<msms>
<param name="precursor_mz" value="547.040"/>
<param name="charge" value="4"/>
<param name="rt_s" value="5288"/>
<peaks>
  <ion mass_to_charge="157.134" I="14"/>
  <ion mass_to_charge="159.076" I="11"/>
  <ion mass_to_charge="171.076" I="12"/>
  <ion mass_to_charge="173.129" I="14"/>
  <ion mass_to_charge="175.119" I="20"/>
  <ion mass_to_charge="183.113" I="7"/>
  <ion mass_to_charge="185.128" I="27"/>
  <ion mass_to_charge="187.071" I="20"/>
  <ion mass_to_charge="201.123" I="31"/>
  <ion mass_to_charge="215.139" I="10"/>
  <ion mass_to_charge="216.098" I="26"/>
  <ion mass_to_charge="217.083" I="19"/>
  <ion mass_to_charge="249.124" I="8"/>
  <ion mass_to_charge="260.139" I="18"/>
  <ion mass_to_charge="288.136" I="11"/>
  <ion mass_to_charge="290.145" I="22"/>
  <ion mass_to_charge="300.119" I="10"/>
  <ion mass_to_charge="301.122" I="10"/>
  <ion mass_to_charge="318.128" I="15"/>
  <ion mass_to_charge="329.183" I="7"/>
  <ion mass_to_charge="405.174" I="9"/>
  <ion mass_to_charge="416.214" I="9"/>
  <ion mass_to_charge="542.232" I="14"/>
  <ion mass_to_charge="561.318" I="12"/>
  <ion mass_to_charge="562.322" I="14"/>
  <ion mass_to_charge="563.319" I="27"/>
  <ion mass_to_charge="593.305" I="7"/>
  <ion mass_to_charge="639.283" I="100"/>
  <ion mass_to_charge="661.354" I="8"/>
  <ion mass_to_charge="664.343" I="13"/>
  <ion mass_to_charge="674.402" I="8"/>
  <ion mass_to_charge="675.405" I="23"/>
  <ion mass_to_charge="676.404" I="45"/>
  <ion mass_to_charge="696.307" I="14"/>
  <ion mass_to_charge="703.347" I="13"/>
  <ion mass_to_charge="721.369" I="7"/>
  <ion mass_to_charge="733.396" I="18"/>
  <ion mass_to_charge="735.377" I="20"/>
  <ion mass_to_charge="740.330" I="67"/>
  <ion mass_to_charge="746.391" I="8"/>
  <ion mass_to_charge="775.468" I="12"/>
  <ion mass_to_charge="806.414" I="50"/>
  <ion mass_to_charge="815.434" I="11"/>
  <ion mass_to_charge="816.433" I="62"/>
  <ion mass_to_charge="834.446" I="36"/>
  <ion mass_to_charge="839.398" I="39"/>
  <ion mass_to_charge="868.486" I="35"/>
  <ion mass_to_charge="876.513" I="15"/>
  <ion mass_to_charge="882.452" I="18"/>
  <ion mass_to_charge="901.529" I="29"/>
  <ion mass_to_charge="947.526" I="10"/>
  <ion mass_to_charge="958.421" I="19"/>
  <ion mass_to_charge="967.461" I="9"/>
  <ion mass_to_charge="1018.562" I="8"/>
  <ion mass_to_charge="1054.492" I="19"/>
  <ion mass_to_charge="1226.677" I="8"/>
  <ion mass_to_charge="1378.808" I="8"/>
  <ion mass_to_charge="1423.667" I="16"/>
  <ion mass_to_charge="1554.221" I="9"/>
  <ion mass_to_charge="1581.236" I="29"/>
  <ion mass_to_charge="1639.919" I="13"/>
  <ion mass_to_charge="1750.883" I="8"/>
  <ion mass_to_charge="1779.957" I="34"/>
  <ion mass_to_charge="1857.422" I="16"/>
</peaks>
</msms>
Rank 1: LSLHGPGATLALSQVTPHDDR (99%)
Modifications: none
Backbone bonds with an ion: 14 of 20
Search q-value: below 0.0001
Protein match: Cell surface glycoprotein MUC18 (Mcam, Q9EPF2)
Position in protein: 94-114
Order not shown by the fragments: L1-S2, L3-A8
Interpreted peaks: 173.129 is a_2, 175.119 is y_1, 183.113 is b_2-H2O, 201.123 is b_2, 290.145 is y_2, 329.183 is int(LSQ), 405.174 is y_3, 416.214 is int(SQVT), 542.232 is y_4, 639.283 is y_5, 733.396 is b_8, 740.330 is y_6, 816.433 is b_9-H2O, 834.446 is b_9, 839.398 is y_7, 947.526 is b_10, 967.461 is y_8, 1018.562 is b_11, 1054.492 is y_9

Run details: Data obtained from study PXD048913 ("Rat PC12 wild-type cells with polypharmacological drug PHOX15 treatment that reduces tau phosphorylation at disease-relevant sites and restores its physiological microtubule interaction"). Organism: Rattus norvegicus. The study tests whether the 2-phenyloxazole compound PHOX15, which inhibits tau aggregation and the tau kinases GSK3β and Cdk5, changes protein levels and phosphorylation in neuronal cells. Neuronally differentiated rat PC12 cells were treated with PHOX15 or DMSO carrier and analysed by label-free proteomics and TiO2-enriched phosphoproteomics. The digesting enzyme was trypsin. Which instrument? Q Exactive.